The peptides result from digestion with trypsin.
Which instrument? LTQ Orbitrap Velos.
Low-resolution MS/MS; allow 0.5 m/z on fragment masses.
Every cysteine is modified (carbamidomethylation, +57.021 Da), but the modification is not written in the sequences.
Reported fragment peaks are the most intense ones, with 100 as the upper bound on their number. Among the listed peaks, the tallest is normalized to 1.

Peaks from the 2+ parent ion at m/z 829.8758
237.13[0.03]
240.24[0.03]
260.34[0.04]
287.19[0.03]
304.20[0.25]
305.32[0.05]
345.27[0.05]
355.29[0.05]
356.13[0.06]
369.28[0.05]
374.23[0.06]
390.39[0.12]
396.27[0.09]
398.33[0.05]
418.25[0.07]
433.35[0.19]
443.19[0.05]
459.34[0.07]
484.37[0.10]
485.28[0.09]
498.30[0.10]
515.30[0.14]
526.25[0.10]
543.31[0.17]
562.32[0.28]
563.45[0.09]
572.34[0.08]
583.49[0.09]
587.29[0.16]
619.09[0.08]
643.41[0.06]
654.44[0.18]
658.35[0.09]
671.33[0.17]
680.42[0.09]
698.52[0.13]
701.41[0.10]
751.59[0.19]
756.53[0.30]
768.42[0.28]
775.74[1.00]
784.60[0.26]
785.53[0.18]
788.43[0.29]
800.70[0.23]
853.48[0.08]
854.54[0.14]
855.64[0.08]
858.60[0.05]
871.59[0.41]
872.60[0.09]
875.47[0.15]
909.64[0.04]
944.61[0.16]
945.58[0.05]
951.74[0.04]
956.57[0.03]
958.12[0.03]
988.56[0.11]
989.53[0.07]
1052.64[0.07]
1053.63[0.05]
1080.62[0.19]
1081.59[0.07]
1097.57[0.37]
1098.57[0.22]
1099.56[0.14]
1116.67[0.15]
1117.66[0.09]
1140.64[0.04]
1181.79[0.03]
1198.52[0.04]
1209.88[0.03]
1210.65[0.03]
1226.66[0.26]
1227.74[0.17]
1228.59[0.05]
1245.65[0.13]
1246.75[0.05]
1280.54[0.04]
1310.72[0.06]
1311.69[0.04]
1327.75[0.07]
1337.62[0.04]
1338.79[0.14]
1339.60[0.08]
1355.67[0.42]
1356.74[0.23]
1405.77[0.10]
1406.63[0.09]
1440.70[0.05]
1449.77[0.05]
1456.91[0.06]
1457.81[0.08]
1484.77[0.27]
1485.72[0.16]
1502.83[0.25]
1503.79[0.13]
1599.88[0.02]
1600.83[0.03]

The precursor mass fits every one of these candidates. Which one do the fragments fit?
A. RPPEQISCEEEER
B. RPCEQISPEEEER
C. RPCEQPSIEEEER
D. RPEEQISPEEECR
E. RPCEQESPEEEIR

Choose B, RPCEQISPEEEER.

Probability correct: 99%
Assignments:
304.20  y2+
433.35  y3+
562.32  y4+
788.43  y6+
875.47  y7+
988.56  y8+
1116.67  y9+
1245.65  y10+
1405.77  y11+
1502.83  y12+
543.31  b4+
671.33  b5+
784.60  b6+
871.59  b7+
1097.57  b9+
1226.66  b10+
1355.67  b11+
1484.77  b12+
287.19  y2-NH3+
237.13  b2-NH3+
396.27  b3-H2O+
526.25  b4-NH3+
654.44  b5-NH3+
853.48  b7-H2O+
854.54  b7-NH3+
1080.62  b9-NH3+
1337.62  b11-H2O+
515.30  a4+
643.41  a5+
1327.75  a11+
563.45  y4+ iso1
855.64  b7-NH3+ iso1
872.60  b7+ iso1
989.53  y8+ iso1
1081.59  b9-NH3+ iso1
1117.66  y9+ iso1
1227.74  b10+ iso1
1246.75  y10+ iso1
1356.74  b11+ iso1
1406.63  y11+ iso1
1503.79  y12+ iso1